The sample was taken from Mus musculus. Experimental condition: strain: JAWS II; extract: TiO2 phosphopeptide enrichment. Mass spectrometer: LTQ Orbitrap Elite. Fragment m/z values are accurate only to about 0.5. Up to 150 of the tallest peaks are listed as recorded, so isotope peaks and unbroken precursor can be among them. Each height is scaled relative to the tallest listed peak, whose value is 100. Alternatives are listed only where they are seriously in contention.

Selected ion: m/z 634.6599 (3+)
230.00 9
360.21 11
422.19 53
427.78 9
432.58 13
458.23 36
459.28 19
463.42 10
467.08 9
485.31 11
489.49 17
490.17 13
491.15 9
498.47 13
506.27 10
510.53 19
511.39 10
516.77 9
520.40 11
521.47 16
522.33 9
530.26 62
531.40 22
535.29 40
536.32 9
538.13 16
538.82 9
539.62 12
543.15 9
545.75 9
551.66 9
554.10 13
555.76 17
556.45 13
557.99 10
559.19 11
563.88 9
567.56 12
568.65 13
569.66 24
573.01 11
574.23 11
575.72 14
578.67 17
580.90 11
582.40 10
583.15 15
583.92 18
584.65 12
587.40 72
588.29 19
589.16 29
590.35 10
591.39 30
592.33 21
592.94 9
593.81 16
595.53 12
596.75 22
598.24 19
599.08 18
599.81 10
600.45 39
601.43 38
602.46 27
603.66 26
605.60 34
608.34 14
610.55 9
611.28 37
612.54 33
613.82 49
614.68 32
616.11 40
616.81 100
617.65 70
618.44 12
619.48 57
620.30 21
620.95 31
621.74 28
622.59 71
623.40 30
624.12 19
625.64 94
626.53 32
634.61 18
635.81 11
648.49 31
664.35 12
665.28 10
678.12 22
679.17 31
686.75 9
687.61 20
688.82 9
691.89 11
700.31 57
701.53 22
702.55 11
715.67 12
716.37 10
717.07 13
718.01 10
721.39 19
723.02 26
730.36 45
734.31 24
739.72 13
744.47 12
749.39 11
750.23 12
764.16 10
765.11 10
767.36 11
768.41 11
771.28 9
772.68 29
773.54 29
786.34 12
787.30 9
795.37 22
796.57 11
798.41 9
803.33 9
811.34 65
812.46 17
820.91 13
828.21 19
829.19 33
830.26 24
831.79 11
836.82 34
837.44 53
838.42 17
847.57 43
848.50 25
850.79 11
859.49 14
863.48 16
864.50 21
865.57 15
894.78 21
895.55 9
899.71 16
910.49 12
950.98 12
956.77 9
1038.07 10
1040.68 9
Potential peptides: no reliable match